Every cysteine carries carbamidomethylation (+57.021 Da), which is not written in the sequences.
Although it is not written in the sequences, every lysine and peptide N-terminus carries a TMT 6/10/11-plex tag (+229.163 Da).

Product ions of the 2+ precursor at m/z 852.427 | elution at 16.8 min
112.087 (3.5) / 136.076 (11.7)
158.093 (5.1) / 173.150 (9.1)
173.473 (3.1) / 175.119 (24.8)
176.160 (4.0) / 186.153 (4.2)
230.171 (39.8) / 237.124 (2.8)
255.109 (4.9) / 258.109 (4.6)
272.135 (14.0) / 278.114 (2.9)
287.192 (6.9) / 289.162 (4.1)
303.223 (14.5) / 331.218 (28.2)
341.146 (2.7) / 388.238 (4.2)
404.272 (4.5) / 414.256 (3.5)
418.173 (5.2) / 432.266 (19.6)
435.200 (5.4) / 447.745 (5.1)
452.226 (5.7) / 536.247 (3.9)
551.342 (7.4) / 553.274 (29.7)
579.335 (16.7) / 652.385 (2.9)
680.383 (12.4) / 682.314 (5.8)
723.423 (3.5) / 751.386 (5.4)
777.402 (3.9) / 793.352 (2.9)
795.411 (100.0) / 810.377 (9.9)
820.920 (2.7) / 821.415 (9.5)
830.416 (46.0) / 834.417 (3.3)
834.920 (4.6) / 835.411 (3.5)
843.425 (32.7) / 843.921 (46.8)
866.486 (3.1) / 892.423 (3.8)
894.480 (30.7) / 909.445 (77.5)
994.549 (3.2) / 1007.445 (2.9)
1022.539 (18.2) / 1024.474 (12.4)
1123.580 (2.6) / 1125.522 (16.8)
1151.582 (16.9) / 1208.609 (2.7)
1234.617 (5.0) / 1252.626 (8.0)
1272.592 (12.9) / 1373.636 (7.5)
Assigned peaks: 175.12 y1 +R; 289.16 y2 +N; 452.23 y3 +Y; 553.27 y4 +T; 682.31 y5 +E; 810.38 y6 +Q; 909.45 y7 +V; 1024.47 y8 +D; 1125.52 y9 +T; 1272.59 y10 +F; 1373.64 y11 +T; 331.22 b1 +T; 432.27 b2 +T; 579.34 b3 +F; 680.38 b4 +T; 795.41 b5 +D; 894.48 b6 +V; 1022.54 b7 +Q; 1151.58 b8 +E; 1252.63 b9 +T; 158.09 y1-NH3; 272.14 y2-NH3; 435.20 y3-NH3; 536.25 y4-NH3; 793.35 y6-NH3; 892.42 y7-NH3; 1007.45 y8-NH3; 414.26 b2-H2O; 777.40 b5-H2O; 1234.62 b9-H2O; 303.22 a1; 404.27 a2; 551.34 a3; 652.39 a4; 866.49 a6; 994.55 a7; 1123.58 a8; 843.43 precursor-H2O²⁺; 843.92 precursor-NH3²⁺; 258.11 internal QE; 278.11 internal YN; 112.09 imm R-NH3; 136.08 imm Y; 230.17 tag ion
Candidate: TTFTDVQETYNR (prob. 99%)
Theoretical neutral mass: 1702.8365 Da | Matched intensity: 84% | Bond coverage: 11 of 11 | Taxon: Chlamydomonas reinhardtii | Precursor neutral mass: 1702.839 Da

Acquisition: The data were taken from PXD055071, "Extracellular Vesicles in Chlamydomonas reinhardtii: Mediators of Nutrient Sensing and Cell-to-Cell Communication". The sample originates from Chlamydomonas reinhardtii. Recorded for this sample: material: extracellular vesicles from culture medium. The digest was prepared with trypsin. MS instrument: Orbitrap Fusion | fragmentation: HCD.